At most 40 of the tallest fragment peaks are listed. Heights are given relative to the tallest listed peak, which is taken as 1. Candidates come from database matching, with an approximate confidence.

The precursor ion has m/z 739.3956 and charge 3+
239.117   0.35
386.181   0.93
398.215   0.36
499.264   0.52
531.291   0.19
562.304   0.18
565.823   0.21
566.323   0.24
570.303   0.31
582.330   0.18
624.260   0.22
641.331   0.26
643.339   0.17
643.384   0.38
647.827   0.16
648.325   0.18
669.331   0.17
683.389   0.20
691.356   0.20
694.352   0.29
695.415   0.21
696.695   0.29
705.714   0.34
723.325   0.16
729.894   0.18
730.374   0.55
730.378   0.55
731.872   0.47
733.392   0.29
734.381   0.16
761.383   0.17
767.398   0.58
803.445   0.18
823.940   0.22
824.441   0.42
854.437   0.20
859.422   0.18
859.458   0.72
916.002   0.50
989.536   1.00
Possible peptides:
1. THFIAIGGSAMHNLALALHNK - 0.85
2. THFIAIGGAAM[Oxidation]HNLALALHNK - 0.10
Theoretical neutral mass: 2215.1684 Da; Precursor error: -1.6 ppm; Share of listed intensity explained: 61%; Order taken from the database: G7-M11, H12-A15, A17-L18, H19-K21
Peak assignments under the best match:
b3 386.181
y3 398.215
b4 499.264
y10++ 565.823
y10++ iso1 566.323
b5 570.303
y5 582.330
b6 683.389
y6 695.415
y20+++ 705.714
y14-NH3++ 730.378
precursor-H2O+++ 733.392
b15++ 761.383
y15++ 767.398
y16++ 823.940
y16++ iso1 824.441
y17++ 859.458
y18++ 916.002
y19++ 989.536

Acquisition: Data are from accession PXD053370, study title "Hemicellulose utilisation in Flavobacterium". The sample analysed here came from Flavobacterium sp. F52. Experimental condition: strain: DSM2064 (UW101); material: whole cells; medium: minimal A medium with glucose. Digestion: trypsin. What were the spectra measured on? Orbitrap Fusion.